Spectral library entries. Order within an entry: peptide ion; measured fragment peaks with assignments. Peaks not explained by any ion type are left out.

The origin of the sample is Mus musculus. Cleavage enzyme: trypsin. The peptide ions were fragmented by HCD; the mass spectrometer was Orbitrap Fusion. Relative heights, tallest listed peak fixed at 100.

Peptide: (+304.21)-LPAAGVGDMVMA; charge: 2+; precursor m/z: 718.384
(104.053 : 26) <immonium M>
(157.097 : 6) <internal GV>
(203.121 : 7) <internal MV-CO>
(221.096 : 11) <y2+>
(231.117 : 4) <internal MV>
(272.124 : 7) <internal VGD>
(304.097 : 6) <internal GDM>
(305.215 : 9) <cleaved tag>
(329.147 : 9) <internal GVGD>
(390.304 : 9) <a1+>
(418.300 : 54) <b1+>
(515.353 : 4) <b2+>
(586.390 : 24) <b3+>
(657.426 : 25) <b4+>
(714.448 : 100) <b5+>
(813.515 : 12) <b6+>
(985.565 : 50) <b8+>
(1116.609 : 9) <b9+>
Probability: 99%

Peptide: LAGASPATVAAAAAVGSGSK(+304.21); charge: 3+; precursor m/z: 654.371
(185.129 : 14) <b2+>
(214.119 : 8) <internal AAA>
(242.150 : 12) <b3+>
(305.216 : 25) <cleaved tag>
(451.322 : 100) <y1+>
(538.354 : 27) <y2+>
(595.375 : 30) <y3+>
(682.406 : 19) <y4+>
(721.417 : 12) <y5-H2O+>
(739.429 : 54) <y5+>
(838.495 : 8) <y6+>
(910.505 : 11) <b11+>
(981.539 : 8) <b12+>
Probability: 99%